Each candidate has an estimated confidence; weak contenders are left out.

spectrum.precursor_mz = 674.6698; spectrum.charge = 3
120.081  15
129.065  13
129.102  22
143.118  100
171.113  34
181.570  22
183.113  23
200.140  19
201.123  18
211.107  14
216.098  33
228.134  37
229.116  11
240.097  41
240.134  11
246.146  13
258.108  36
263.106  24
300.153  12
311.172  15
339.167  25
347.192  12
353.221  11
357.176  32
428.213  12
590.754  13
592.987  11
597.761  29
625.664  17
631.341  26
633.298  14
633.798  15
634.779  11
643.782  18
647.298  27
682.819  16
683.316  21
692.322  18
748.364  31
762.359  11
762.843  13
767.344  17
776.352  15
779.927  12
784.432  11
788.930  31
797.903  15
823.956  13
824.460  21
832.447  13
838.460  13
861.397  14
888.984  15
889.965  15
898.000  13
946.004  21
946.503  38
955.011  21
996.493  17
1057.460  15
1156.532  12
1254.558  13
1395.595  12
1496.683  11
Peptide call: AVEQVLQEEHFDASHVAL
Match confidence: 90%
Modified residues: none | Elemental formula: C89H136N24O30 | Theoretical neutral mass: 2020.9854 Da | Precursor mass error: +1.1 ppm | Bond coverage: 7 of 17 | Source protein: Acylamino-acid-releasing enzyme (APEH, P13798) | Residues: 566-583 | Species: Homo sapiens | Measured neutral mass: 2020.988 Da | Residues the ladder does not order: A1-V2, L6-Q7, H10-A13, S14-L18
What each peak is: F immonium 120.081; a2 143.118; b2 171.113; b3 300.153; VEQ-18 internal 339.167; VEQ internal 357.176; b4 428.213; b11-17^2+ 647.298; y12-18^2+ 682.819; y12-17^2+ 683.316; y13^2+ 748.364; y14^2+ 797.903; y9 996.493; y11 1254.558; b13 1496.683

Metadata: The origin of the sample is Homo sapiens. Digested with chymotrypsin. Tandem mass spectra were obtained on Orbitrap Eclipse by means of HCD fragmentation.